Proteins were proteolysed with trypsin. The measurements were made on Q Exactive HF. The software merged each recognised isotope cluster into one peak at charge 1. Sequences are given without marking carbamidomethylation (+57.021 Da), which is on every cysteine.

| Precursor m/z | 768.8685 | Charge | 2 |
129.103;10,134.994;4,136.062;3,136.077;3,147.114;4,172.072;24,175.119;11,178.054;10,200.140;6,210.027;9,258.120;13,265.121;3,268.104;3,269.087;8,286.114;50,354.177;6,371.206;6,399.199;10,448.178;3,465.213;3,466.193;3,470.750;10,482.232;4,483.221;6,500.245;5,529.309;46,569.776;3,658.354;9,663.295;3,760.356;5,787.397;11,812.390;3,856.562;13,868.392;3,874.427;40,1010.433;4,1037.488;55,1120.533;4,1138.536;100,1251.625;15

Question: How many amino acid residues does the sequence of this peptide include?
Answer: Number of residues: 13.

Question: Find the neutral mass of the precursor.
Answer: 1535.722 Da, from (m/z − 1.00728) × 2.

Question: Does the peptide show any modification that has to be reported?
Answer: No, none to report.

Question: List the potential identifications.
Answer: NGNITYSEEPREK
Chance of being right: 99%

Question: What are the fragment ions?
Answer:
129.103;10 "y1-18",134.994;4 "unassigned",136.062;3 "unassigned",136.077;3 "immonium Y",147.114;4 "y1",172.072;24 "b2",175.119;11 "unassigned",178.054;10 "unassigned",200.140;6 "unassigned",210.027;9 "unassigned",258.120;13 "a3",265.121;3 "unassigned",268.104;3 "b3-18",269.087;8 "b3-17",286.114;50 "b3",354.177;6 "unassigned",371.206;6 "a4",399.199;10 "b4",448.178;3 "unassigned",465.213;3 "unassigned",466.193;3 "unassigned",470.750;10 "unassigned",482.232;4 "b5-18",483.221;6 "b5-17",500.245;5 "b5",529.309;46 "y4",569.776;3 "y9^2+",658.354;9 "y5",663.295;3 "unassigned",760.356;5 "parent-17^2+",787.397;11 "y6",812.390;3 "unassigned",856.562;13 "unassigned",868.392;3 "unassigned",874.427;40 "y7",1010.433;4 "unassigned",1037.488;55 "y8",1120.533;4 "y9-18",1138.536;100 "y9",1251.625;15 "y10"

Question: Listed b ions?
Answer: b2, b3, b4 and b5.

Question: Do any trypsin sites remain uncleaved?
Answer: Cleavage did not occur after R11; the total is 1.

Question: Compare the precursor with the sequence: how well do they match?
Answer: Expected m/z 768.8681; deviation +0.6 ppm.